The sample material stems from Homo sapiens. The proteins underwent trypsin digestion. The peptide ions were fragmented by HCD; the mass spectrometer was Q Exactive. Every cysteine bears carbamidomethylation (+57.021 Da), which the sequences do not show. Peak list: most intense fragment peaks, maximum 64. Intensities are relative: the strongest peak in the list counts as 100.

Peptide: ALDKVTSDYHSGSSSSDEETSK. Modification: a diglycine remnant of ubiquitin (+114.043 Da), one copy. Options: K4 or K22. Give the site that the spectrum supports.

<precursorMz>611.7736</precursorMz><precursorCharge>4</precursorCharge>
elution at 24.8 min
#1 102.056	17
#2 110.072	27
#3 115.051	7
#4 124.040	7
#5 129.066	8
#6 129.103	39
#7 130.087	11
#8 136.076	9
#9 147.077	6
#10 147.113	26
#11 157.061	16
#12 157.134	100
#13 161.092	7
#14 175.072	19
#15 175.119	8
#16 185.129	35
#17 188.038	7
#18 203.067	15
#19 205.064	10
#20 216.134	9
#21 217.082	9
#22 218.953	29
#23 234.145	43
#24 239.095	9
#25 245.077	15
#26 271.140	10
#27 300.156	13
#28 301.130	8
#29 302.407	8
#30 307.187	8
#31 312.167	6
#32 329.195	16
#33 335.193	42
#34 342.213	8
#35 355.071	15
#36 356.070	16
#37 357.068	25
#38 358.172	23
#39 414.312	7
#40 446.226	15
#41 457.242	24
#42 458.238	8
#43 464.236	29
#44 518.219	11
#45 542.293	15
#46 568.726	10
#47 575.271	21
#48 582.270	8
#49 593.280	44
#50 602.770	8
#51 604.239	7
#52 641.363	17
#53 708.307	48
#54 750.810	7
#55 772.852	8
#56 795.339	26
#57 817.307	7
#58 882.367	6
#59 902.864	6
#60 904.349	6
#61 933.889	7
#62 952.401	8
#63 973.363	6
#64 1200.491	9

The modification lies on K4, hence ALDK(gg)VTSDYHSGSSSSDEETSK. Take y2 at 234.145, y5 at 593.280 and y6 at 708.307: this evidence fits K4 and not K22.

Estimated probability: 99%
Fragment assignments: 102.056 [imm(E)], 110.072 [imm(H)], 129.103 [y1-H2O], 130.087 [y1-NH3], 136.076 [imm(Y)], 147.077 [SS-CO internal], 147.113 [y1], 157.061 [SS-H2O internal], 157.134 [a2], 175.072 [SS internal], 185.129 [b2], 203.067 [SD internal], 216.134 [y2-H2O], 217.082 [DE-CO internal], 234.145 [y2], 245.077 [DE internal], 300.156 [b3], 301.130 [YH internal], 335.193 [y3], 342.213 [K(gg)V internal], 358.172 [DK(gg) internal], 446.226 [y4-H2O], 457.242 [DK(gg)V internal], 464.236 [y4], 542.293 [b4], 575.271 [y5-H2O], 593.280 [y5], 641.363 [b5], 708.307 [y6], 750.810 [y14^2], 772.852 [b14-H2O^2], 795.339 [y7], 882.367 [y8], 1200.491 [y12]